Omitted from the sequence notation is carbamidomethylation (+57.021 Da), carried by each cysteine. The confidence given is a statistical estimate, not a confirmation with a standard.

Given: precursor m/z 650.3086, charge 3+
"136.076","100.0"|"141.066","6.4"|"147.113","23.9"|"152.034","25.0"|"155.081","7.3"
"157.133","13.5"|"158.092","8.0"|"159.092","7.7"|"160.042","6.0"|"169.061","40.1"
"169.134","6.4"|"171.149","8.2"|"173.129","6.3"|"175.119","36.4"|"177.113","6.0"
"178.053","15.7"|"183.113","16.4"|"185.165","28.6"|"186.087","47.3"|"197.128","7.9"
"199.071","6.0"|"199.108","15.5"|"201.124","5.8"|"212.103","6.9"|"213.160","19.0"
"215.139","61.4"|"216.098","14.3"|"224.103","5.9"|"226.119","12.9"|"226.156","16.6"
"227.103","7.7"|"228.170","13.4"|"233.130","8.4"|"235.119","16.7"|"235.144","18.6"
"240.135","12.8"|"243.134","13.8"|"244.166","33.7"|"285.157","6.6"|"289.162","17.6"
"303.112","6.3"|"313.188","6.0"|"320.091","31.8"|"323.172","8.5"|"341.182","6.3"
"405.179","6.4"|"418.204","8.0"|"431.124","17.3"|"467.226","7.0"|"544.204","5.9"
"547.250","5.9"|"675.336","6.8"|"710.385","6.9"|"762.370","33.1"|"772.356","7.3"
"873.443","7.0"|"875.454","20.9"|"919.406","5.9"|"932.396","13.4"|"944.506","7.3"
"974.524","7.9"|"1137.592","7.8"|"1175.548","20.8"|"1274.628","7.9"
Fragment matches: 147.113 y1+ | 244.166 y2+ | 710.385 y6+ | 873.443 y7+ | 1175.548 y10+ | 1274.628 y11+ | 243.134 b2+ | 226.156 y2-H2O+ | 544.204 b5-H2O+ | 215.139 a2+ | 303.112 CAA internal | 320.091 GDM(ox) internal | 467.226 SHEL internal | 136.076 imm Y
Proposed peptide: IEGDM(ox)IVCAAYSHELPK (high, 90%)
Modifications: oxidation on M5
Molecular formula: C84H133N21O28S2
Theoretical neutral mass: 1947.9070 Da
Mass error: -1.6 ppm
Share of listed intensity explained: 35%
Cleavages seen: 7 of 16
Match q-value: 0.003
Precursor neutral mass: 1947.904 Da

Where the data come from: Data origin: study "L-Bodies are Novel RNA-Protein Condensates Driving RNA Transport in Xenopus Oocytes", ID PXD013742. Material from Xenopus laevis was analysed. The study isolates L-bodies, RNA-protein condensates involved in RNA localization in Xenopus oocytes, and characterizes their proteome. Cross-linked stage II oocyte lysate was separated by size-exclusion chromatography, and void-volume fraction pools were immunoprecipitated with antibodies against an hnRNP protein or Staufen, or with control IgG, for LC-MS/MS. Recorded for this sample: material: oocyte lysate, cross-linked, size-exclusion void-volume fractions; time: stage II oocyte. Peptides were produced with trypsin as the protease. Note that the instrument was Q Exactive.